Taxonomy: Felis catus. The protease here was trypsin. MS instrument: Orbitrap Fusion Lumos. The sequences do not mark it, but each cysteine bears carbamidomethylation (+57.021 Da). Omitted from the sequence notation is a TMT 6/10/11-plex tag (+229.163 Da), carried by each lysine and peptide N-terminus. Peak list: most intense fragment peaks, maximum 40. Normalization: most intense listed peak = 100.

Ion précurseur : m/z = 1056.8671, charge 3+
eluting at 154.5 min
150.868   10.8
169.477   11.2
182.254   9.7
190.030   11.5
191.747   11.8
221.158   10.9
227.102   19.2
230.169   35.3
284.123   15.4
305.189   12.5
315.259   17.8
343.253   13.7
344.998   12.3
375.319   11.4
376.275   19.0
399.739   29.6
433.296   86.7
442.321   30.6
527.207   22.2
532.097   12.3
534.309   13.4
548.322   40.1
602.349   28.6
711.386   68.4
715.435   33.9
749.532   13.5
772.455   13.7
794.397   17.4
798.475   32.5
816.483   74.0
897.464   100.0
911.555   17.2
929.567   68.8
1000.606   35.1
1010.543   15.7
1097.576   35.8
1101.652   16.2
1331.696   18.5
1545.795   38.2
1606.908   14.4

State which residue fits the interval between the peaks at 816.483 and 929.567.
The difference is 113.084, which corresponds to leucine or isoleucine (L/I), residue mass 113.084.

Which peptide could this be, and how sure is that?
1. LVCLTLATDDVDPEGNESIWYDGK: 99%

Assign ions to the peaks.
| m/z | ion |
|---|---|
| 897.46 | y5 |
| 433.30 | y2 |
| 816.48 | b5 |
| 929.57 | b6 |
| 711.39 | y4 |
| 548.32 | y3 |
| 1545.80 | b12 |
| 1097.58 | y7 |
| 230.17 | intact tag |
| 1000.61 | b7 |
| 715.44 | b4 |
| 798.48 | b5-H2O |
| 442.32 | b2 |
| 602.35 | b3 |
| 527.21 | PEGNE internal |
| 227.10 | PE internal |
| 376.28 | y1 |
| 1331.70 | b10 |
| 315.26 | a1 |
| 911.56 | b6-H2O |
| 1101.65 | b8 |
| 1010.54 | y6 |
| 284.12 | PEG internal |
| 343.25 | b1 |